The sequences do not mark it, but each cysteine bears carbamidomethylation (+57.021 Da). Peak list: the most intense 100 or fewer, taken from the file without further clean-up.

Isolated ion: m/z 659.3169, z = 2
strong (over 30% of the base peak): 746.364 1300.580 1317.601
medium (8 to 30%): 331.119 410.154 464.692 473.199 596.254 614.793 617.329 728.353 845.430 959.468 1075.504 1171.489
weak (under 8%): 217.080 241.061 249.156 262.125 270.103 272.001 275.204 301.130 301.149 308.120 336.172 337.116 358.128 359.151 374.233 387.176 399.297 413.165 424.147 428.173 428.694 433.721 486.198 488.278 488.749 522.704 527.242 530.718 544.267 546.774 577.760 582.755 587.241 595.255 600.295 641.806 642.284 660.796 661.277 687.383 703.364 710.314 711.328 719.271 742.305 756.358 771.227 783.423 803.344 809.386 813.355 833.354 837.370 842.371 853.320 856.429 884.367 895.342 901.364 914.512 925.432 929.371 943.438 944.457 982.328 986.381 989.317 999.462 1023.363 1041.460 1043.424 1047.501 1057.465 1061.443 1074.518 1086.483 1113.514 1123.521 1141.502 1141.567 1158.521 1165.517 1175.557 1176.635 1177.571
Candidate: AATDNVEENNLK
Match probability: 99%
Mods: none
Molecular formula: C53H88N16O23
Mass error: -1.2 ppm
Protein match: Leucine rich repeat containing 37A (Lrrc37a, B1AWG4)
Location: 2987-2998
Precursor neutral mass: 1316.619 Da
Residues whose order the peaks leave open: N10-K12
Interpreted peaks:
ion	m/z
b4+	359.151
y3+	374.233
b5+	473.199
y4+	488.278
y5-NH3+	600.295
y11-H2O++	614.793
y5+	617.329
y6-H2O+	728.353
y6+	746.364
y7+	845.430
y8+	959.468
y9-NH3+	1057.465
y9+	1074.518
y10-NH3+	1158.521
y10+	1175.557

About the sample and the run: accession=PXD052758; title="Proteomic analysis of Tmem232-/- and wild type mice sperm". The sample analysed here came from Mus musculus. Conditions of this sample: material: sperm from caudal epididymis; time: 8 weeks old; multiplexed genotypes: Tmem232 knockout and wild type. The protease here was trypsin. Instrument used: timsTOF Pro. Multiply charged fragments may be listed at their singly charged m/z, since the data were charge-deconvoluted.